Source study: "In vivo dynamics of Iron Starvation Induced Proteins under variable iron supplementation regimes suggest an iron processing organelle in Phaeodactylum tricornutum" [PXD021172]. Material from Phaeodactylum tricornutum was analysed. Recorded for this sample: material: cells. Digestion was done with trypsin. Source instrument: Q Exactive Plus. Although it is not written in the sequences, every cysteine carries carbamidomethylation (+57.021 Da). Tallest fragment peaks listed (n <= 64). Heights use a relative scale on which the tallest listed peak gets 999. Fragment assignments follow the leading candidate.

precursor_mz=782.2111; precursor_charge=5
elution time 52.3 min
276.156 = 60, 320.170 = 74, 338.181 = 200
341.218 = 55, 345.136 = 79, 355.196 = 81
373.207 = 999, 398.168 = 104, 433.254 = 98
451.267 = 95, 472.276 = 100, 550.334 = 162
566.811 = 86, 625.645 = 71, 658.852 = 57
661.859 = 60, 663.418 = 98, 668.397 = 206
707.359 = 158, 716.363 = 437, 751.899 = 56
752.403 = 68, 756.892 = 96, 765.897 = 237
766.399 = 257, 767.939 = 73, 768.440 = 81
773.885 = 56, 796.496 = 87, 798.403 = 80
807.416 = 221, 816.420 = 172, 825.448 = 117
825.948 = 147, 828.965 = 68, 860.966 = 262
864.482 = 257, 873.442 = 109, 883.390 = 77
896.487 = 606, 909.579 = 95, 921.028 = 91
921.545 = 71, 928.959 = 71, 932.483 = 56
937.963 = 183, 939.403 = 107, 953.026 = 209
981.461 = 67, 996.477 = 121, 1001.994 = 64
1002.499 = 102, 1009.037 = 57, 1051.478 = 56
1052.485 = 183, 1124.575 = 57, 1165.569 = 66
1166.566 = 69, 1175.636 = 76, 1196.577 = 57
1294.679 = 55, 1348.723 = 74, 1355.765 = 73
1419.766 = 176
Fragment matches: {"276.156": "y2", "373.207": "y3", "472.276": "y4", "668.397": "y6", "796.496": "y7", "909.579": "y8", "767.939": "y13++", "825.448": "y14++", "860.966": "y15++", "896.487": "y16++", "953.026": "y17++", "338.181": "b3", "451.267": "b4", "550.334": "b5", "663.418": "b6", "658.852": "b12++", "716.363": "b13++", "765.897": "b14++", "816.420": "b15++", "873.442": "b16++", "937.963": "b17++", "625.645": "b17+++", "1001.994": "b18++", "355.196": "y3-H2O", "828.965": "y15-CH4SO++", "864.482": "y16-CH4SO++", "921.028": "y17-CH4SO++", "320.170": "b3-H2O", "433.254": "b4-H2O", "707.359": "b13-H2O++", "756.892": "b14-H2O++", "807.416": "b15-H2O++", "928.959": "b17-H2O++", "766.399": "b14++ isotope", "768.440": "y13++ isotope", "825.948": "y14++ isotope", "1002.499": "b18++ isotope"}
Assignment: VHTIVISTQHAEDVTNEQIAADLM(ox)EHVIKPVVPEK
Confidence: 99%
Could also be: none
Modifications: oxidation on M24
Formula: C171H280N46O56S
Theoretical neutral mass: 3906.0197 Da
Cleavages seen: 21 of 34
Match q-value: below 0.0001
Protein: S-adenosylmethionine synthase (PHATRDRAFT_bd913, B7S466)
Residues: 187-221
Residues whose order the peaks leave open: V1-T3, S7-E12, L23-V27, P30-V31, E34-K35